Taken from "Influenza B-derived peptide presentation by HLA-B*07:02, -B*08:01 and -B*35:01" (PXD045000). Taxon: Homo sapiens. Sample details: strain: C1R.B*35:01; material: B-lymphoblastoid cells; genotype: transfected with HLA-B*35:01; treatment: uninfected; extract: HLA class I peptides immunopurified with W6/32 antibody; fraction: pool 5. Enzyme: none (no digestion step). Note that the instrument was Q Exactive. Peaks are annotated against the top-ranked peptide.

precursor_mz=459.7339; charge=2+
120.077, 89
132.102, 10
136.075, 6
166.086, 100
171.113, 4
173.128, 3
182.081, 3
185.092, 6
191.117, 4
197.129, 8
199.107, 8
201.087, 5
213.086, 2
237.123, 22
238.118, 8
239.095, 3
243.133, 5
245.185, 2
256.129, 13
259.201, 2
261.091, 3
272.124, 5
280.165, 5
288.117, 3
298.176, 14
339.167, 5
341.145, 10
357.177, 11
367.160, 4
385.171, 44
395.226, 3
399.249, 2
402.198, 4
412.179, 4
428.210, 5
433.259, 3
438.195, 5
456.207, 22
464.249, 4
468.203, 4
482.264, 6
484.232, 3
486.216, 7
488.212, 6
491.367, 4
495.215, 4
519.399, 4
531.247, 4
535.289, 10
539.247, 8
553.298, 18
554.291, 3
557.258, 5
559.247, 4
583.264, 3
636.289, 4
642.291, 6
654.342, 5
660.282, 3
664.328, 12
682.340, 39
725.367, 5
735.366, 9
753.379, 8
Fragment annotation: y1 166.086, y2 237.123, b2 199.107, b3 298.176, b4 395.226, b5 482.264, b6 553.298, b7 682.340, b8 753.379, b3-H2O 280.165, b5-H2O 464.249, b6-H2O 535.289, b7-H2O 664.328, b8-H2O 735.366, a2 171.113, a7 654.342, internal-PS 185.092, internal-PV 197.129, internal-AE 201.087, internal-PSA-H2O 238.118, internal-PSA 256.129, internal-AEA 272.124, internal-SAE 288.117, internal-PSAE 385.171, internal-PSAEA 456.207
Sequence: TPVPSAEAF (high)
Elemental formula: C42H63N9O14
Mass error: +4.1 ppm
Explained intensity: 60%
Bond coverage: 7 of 8
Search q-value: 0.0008
Species: Homo sapiens
Observed mass: 917.453 Da
Order not fixed by the main ion series: T1-P2